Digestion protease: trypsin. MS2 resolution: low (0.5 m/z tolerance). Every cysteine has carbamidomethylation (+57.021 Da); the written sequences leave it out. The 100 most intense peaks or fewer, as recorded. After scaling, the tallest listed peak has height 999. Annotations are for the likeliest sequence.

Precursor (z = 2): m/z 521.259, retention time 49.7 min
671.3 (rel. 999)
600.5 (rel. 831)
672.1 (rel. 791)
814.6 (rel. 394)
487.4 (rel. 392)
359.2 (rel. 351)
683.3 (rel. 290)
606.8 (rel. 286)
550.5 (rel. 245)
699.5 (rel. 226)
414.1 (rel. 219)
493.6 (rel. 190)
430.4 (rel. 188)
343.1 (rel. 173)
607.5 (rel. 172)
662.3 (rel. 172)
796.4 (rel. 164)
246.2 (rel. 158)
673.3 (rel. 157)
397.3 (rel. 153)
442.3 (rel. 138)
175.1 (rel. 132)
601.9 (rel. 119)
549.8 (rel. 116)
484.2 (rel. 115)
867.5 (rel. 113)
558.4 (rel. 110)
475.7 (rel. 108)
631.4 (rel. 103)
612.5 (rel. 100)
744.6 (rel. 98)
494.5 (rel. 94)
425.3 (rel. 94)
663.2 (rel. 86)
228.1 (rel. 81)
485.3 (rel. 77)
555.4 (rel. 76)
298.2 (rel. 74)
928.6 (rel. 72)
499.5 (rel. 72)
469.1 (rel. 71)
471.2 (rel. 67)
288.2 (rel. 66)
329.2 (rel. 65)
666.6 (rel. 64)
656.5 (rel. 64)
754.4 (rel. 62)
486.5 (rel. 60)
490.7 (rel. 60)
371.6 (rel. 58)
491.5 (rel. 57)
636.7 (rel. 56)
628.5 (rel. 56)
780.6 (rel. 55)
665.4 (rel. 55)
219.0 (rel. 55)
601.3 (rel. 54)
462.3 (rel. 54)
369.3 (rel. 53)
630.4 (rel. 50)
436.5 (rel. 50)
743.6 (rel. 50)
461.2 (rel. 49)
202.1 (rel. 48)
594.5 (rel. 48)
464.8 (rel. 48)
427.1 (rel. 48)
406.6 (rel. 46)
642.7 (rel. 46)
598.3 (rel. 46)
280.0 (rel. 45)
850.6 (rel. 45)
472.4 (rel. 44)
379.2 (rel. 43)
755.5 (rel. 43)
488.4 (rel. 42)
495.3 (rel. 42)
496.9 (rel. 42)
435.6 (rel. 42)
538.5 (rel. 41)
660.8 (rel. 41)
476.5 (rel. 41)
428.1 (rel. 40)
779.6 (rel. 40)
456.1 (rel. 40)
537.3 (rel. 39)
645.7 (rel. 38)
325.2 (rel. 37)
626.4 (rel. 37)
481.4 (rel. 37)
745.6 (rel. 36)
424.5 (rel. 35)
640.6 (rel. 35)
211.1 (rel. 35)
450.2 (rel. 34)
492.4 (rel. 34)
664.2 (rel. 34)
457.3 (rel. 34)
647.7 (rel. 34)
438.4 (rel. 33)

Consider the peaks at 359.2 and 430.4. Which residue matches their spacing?
Difference 71.2, in line with alanine (A) (residue mass 71.0).

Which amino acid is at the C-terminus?
That is arginine (R).

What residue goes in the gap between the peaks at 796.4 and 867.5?
Observed difference: 71.1. Matching residue: alanine (A). Residue mass: 71.0.

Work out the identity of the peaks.
175.1: y1 +R
246.2: y2 +A
359.2: y3 +L
430.4: y4 +A
558.4: y5 +Q
673.3: y6 +D
298.2: b2 +[-17.0265]-QW
369.3: b3 +A
484.2: b4 +D
683.3: b6 +QA
796.4: b7 +L
867.5: b8 +A
228.1: y2-18

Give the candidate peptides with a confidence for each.
- [-17.0265]-QWADQALAR	99%

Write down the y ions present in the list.
y1, y2, y3, y4, y5 and y6.

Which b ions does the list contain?
b2, b3, b4, b6, b7 and b8.